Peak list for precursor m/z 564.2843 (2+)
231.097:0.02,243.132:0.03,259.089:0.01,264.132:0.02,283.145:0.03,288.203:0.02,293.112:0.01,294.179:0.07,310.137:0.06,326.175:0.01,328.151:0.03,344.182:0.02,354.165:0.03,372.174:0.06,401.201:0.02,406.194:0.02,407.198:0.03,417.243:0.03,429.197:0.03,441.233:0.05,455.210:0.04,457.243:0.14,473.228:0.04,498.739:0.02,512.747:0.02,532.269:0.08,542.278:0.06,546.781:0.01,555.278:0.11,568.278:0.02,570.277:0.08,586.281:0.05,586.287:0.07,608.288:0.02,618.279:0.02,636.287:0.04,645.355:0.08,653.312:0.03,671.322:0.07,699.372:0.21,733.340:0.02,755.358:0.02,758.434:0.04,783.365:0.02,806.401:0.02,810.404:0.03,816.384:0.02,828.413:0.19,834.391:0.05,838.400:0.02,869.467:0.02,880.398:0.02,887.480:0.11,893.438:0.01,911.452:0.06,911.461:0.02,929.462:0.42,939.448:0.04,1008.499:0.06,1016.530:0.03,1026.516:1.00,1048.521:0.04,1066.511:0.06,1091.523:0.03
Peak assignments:
294.179,y2
457.243,y3
586.287,y4
699.372,y5
828.413,y6
929.462,y7
1026.516,y8
429.197,b4
542.278,b5
671.322,b6
834.391,b7
568.278,y4-18
810.404,y6-18
406.194,y6-17^2+
911.452,y7-18
1008.499,y8-18
653.312,b6-18
816.384,b7-18
401.201,a4
555.278,parent-18^2+
231.097,int TE
243.132,int EL
293.112,int EY
310.137,int PTE-18
328.151,int PTE
344.182,int TEL
354.165,int ELE-18
372.174,int ELE
441.233,int PTEL
570.277,int PTELE
733.340,int PTELEY
Matches:
#1 TPTELEYFK (0.99)
PTMs: none
Formula: C53H78N10O17
Precursor mass error: -0.5 ppm
Matched intensity: 75%
Taxon: Caulobacter vibrioides
Precursor neutral mass: 1126.554 Da
Specificity: one end was not made by the enzyme
Order not shown by the fragments: F8-K9

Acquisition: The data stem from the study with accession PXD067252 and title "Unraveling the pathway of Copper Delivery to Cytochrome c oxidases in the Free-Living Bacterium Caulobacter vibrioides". Sample source (organism): Caulobacter vibrioides NA1000. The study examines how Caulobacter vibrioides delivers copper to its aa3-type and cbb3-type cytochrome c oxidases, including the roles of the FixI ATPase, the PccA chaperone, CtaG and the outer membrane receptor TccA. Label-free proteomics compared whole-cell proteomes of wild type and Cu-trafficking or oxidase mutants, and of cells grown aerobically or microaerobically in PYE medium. Sample details: strain: NA1000; material: whole cells. The protein sample was treated with trypsin for digestion. The data come from timsTOF Pro.